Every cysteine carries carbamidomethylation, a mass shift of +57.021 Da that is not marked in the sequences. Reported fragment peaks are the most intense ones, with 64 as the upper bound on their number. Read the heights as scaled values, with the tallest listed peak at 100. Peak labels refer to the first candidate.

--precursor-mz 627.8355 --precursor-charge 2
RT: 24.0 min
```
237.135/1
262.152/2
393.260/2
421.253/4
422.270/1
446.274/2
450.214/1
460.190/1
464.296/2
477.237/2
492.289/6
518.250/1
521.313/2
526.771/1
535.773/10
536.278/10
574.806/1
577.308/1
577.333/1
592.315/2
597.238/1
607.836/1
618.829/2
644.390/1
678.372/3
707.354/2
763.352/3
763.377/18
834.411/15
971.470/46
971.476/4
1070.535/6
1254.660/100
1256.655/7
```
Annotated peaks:
  262.152 y2 +SR
  446.274 y4 +AL
  577.308 y5 +M
  763.377 y7 +GE
  834.411 y8 +A
  971.470 y9 +H
  1070.535 y10 +V
  535.773 y10 2+
  592.315 y11 2+ +I
  421.253 b4
  492.289 b5 +A
  477.237 y9-H2O 2+
  526.771 y10-H2O 2+
  393.260 a4
  464.296 a5
  618.829 precursor-H2O 2+
  1254.660 precursor
  237.135 internal VH
  536.278 y10 2+ isotope
Ranked matches:
* AIVHAGEMALSR | 0.99
Modifications: none; Molecular formula: C53H91N17O16S; Calculated monoisotopic mass: 1253.6550 Da; Matched intensity: 89%; Backbone bonds with an ion: 8 of 11; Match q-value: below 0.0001; Protein's organism: Caulobacter vibrioides; Order taken from the database: G6-E7, A9-L10, S11-R12

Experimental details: Derived from Caulobacter vibrioides NA1000. Periplasmic/OM extraction with Zwittergent, FASP digestion with trypsin or trypsin/Glu-C, nanoElute C18 column, timsTOF Pro PASEF, Mascot search. Conditions of this sample: strain: NA1000; medium: PYE. The digesting enzyme was trypsin. The mass spectrometer was timsTOF Pro.